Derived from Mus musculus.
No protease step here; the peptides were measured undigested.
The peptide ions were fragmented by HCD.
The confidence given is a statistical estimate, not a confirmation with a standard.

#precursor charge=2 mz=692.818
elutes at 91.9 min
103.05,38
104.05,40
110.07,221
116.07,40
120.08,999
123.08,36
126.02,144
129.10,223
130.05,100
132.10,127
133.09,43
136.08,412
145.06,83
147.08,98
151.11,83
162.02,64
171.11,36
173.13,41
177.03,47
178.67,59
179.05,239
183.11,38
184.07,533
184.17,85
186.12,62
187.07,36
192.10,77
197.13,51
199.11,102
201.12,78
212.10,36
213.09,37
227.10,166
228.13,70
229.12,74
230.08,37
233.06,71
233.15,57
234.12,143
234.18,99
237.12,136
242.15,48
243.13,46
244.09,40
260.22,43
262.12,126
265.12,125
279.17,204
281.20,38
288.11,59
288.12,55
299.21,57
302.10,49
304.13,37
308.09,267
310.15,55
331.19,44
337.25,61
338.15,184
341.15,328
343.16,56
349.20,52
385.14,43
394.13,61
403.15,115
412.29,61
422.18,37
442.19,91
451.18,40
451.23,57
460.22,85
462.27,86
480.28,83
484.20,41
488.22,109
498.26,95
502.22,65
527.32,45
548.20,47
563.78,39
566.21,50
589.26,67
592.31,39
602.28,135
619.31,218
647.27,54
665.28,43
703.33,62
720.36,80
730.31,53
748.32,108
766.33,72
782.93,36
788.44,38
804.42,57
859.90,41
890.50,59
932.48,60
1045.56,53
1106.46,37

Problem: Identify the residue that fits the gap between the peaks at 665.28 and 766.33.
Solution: The residue mass of threonine (T) is 101.05, which matches the gap of 101.05.

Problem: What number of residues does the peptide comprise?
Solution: Its length is 12 residues.

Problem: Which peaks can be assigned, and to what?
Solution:
y1 132.10
y2 279.17
y5 619.31
y6 720.36
b2 265.12
b4 451.18
b5 566.21
b6 665.28
b7 766.33
b10 1106.46
y5-NH3 602.28
y6-NH3 703.33
b3-H2O 304.13
b5-H2O 548.20
b6-H2O 647.27
b7-H2O 748.32
a2 237.12
TGE internal 288.12
GED internal 302.10
PEN internal 341.15
TGED internal 403.15
TPEN internal 442.19
PENF internal 488.22
imm F 120.08
imm Y 136.08

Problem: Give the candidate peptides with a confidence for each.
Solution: YTGEDVTPENFL
Probability: 99%

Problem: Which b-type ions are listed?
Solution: b2, b4, b5, b6, b7 and b10.

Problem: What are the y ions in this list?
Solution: y1, y2, y5 and y6.

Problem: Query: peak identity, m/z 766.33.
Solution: m/z 766.33 is assigned as b7, that is, the first 7 residues (YTGEDVT), charge 1+.

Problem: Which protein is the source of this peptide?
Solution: Legumain (Lgmn, O89017), residues 105 to 116.